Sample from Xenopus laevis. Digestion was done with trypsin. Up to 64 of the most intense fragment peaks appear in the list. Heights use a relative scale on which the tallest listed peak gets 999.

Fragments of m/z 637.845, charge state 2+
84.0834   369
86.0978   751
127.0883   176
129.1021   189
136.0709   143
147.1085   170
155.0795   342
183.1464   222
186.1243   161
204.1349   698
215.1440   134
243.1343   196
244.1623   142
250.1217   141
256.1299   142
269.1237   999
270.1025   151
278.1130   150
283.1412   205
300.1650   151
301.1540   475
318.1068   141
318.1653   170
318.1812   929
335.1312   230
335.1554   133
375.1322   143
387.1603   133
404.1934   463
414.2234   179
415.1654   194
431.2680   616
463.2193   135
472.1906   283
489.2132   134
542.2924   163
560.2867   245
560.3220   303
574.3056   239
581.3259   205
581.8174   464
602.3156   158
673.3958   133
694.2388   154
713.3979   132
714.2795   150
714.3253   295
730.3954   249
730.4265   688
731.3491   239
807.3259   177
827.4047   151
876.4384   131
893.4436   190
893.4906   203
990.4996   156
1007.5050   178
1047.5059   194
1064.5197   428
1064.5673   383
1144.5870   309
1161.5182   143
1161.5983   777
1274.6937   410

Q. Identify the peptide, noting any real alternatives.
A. IPGNYGLEINGK
Certainty: 0.99

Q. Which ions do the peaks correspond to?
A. 147.11 = y1; 204.13 = y2; 318.18 = y3; 431.27 = y4; 560.29 = y5; 673.40 = y6; 730.40 = y7; 893.49 = y8; 1007.51 = y9; 1064.52 = y10; 1161.60 = y11; 602.32 = b6; 129.10 = y1-H2O; 186.12 = y2-H2O; 300.17 = y3-H2O; 301.15 = y3-NH3; 414.22 = y4-NH3; 542.29 = y5-H2O; 713.40 = y7-NH3; 876.44 = y8-NH3; 990.50 = y9-NH3; 1047.51 = y10-NH3; 1144.59 = y11-NH3; 827.40 = b8-NH3; 183.15 = a2; 574.31 = a6; 1274.69 = p; 127.09 = internal-PG-CO; 155.08 = internal-PG; 215.14 = internal-LE-CO; 243.13 = internal-LE; 250.12 = internal-NY-CO; 269.12 = internal-PGN; 278.11 = internal-NY; 335.13 = internal-GNY; 463.22 = internal-YGLE; 489.21 = internal-PGNYG; 84.08 = Imm-K-NH3; 86.10 = Imm-L/I

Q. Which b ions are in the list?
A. b6.